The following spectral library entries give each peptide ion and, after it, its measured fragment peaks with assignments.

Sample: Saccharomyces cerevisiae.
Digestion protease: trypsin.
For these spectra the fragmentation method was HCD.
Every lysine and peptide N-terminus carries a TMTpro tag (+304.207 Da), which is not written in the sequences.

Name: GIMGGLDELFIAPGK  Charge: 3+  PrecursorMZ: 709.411
1. 119.727;21
2. 120.081;151 F immonium
3. 141.102;16
4. 178.397;76
5. 185.055;19
6. 217.082;14 internal-DE-CO
7. 228.134;17 internal-GGL
8. 229.118;43 internal-LD
9. 230.170;29
10. 233.165;75 internal-LF-CO
11. 233.180;18
12. 245.077;235 internal-DE
13. 261.160;50 internal-LF
14. 286.139;54 internal-GLD
15. 303.201;256 y3++
16. 305.214;31 intact tag
17. 332.195;64 internal-FIA
18. 338.719;25 y4++
19. 343.161;139 internal-GGLD
20. 358.161;58 internal-LDE
21. 360.705;88
22. 362.236;27 b1
23. 388.288;19
24. 415.182;14 internal-GLDE
25. 417.247;152
26. 447.325;19 a2
27. 451.320;141 y1
28. 465.756;16
29. 472.204;33
30. 474.202;69
31. 474.761;122
32. 475.320;196 b2
33. 508.341;235 y2
34. 530.277;28
35. 539.282;81
36. 586.818;13
37. 595.824;15
38. 603.244;20
39. 604.391;34
40. 605.367;27
41. 605.394;999 y3
42. 606.361;286 b3
43. 663.382;134 b4
44. 676.431;293 y4
45. 719.401;20
46. 720.403;465 b5
47. 789.515;64 y5
48. 805.492;37 a6
49. 832.484;14
50. 833.487;369 b6
51. 838.427;17
52. 936.583;22 y6
53. 947.512;14
54. 948.513;279 b7
55. 1049.560;51 a8
56. 1066.536;21
57. 1076.555;24
58. 1077.556;804 b8
59. 1162.644;43 a9
60. 1172.628;16 b9-H2O
61. 1190.639;283 b9
62. 1309.714;25 a10
63. 1337.709;97 b10
64. 1450.795;16 b11
How sure: firm, 99%

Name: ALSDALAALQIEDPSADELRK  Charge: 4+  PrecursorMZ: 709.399
1. 157.133;43 internal-AL-CO
2. 178.395;245
3. 185.128;47 internal-AL
4. 197.128;31
5. 214.155;24 internal-LQ-CO
6. 225.123;24
7. 230.170;18
8. 242.149;94 internal-LQ
9. 305.214;23 intact tag
10. 313.187;27 internal-ALQ
11. 337.194;23
12. 346.200;49
13. 376.251;58 b1
14. 381.719;307
15. 388.287;25
16. 425.277;69 y4++
17. 438.261;383
18. 451.320;35 y1
19. 473.279;19
20. 473.779;304
21. 489.335;47 b2
22. 509.298;79 y6-H2O++
23. 561.826;18 y7++
24. 562.969;19
25. 563.306;36
26. 576.369;27 b3
27. 590.393;17 y2-NH3
28. 601.840;23 y8-NH3++
29. 609.850;49
30. 610.351;999 y8++
31. 659.356;18 y9-NH3++
32. 667.865;121 y9++
33. 691.393;297 b4
34. 702.454;22
35. 723.380;53 y10-H2O++
36. 732.386;260 y10++
37. 761.427;48
38. 762.431;819 b5
39. 787.393;20
40. 788.928;336 y11++
41. 815.278;19
42. 843.950;43 y12-H2O++
43. 844.445;153 y12-NH3++
44. 847.522;33 a6
45. 849.545;19 y4
46. 852.956;190 y12++
47. 857.500;19 b6-H2O
48. 875.515;156 b6
49. 891.980;30
50. 909.497;68 y13++
51. 945.019;56 y14++
52. 946.551;184 b7
53. 980.538;19 y15++
54. 1017.589;159 b8
55. 1058.560;53
56. 1061.571;32
57. 1062.567;52
58. 1219.695;129 y8
59. 1256.596;22
60. 1304.630;20
61. 1334.719;23 y9
62. 1415.713;23
63. 1463.769;43 y10
64. 1662.371;19
How sure: firm, 99%